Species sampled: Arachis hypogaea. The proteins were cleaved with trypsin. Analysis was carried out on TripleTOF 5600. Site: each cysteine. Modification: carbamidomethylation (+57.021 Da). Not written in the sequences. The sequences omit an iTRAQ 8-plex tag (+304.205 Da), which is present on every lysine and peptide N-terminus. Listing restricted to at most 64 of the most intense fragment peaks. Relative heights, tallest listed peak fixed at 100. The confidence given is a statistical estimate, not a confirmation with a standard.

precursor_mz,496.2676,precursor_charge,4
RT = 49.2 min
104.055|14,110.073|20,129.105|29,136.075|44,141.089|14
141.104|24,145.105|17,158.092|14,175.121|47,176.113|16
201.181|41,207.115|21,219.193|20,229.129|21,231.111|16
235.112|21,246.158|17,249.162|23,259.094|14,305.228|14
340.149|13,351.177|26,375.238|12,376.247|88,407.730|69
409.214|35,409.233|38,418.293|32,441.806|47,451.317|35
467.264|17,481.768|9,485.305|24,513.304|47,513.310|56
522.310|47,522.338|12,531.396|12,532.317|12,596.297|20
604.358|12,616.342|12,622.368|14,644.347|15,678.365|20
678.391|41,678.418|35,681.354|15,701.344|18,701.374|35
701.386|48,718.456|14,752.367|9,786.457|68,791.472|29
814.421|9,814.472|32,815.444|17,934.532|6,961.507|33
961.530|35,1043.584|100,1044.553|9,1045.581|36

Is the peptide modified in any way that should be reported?
Nope.

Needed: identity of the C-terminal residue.
Arginine, written R.

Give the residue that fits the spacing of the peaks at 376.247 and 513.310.
Spacing 137.063 -> histidine (H), residue mass 137.059.

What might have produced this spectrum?
AHMGIFTELGVLYAR
How sure: 0.99

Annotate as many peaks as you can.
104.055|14 imm M,110.073|20 imm H,129.105|29 ?,136.075|44 imm Y,141.089|14 ?
141.104|24 ?,145.105|17 ?,158.092|14 y_1-NH3+,175.121|47 y_1+,176.113|16 ?
201.181|41 ?,207.115|21 ?,219.193|20 ?,229.129|21 y_2-NH3+,231.111|16 ?
235.112|21 ?,246.158|17 y_2+,249.162|23 ?,259.094|14 ?,305.228|14 ?
340.149|13 ?,351.177|26 ?,375.238|12 ?,376.247|88 b_1+,407.730|69 b_5++
409.214|35 y_3+,409.233|38 ?,418.293|32 ?,441.806|47 ?,451.317|35 ?
467.264|17 ?,481.768|9 ?,485.305|24 a_2+,513.304|47 ?,513.310|56 b_2+
522.310|47 y_4+,522.338|12 ?,531.396|12 ?,532.317|12 ?,596.297|20 ?
604.358|12 ?,616.342|12 ?,622.368|14 ?,644.347|15 b_3+,678.365|20 ?
678.391|41 y_6+,678.418|35 ?,681.354|15 b_10++,701.344|18 ?,701.374|35 b_4+
701.386|48 ?,718.456|14 ?,752.367|9 ?,786.457|68 ?,791.472|29 y_7+
814.421|9 ?,814.472|32 ?,815.444|17 ?,934.532|6 ?,961.507|33 ?
961.530|35 b_6+,1043.584|100 ?,1044.553|9 b_7-H2O+,1045.581|36 ?

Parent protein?
Clathrin heavy chain (Ahy_A07g031850, A0A445C5B9), residues 1326 to 1340; number of other genes with the same peptide: 4.

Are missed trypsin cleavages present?
No site was missed.

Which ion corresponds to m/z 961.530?
Assignment for m/z 961.530: b_6+, i.e. the first 6 residues (AHMGIF), charge 1+.

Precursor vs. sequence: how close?
Expected m/z 496.2763; deviation -17.6 ppm.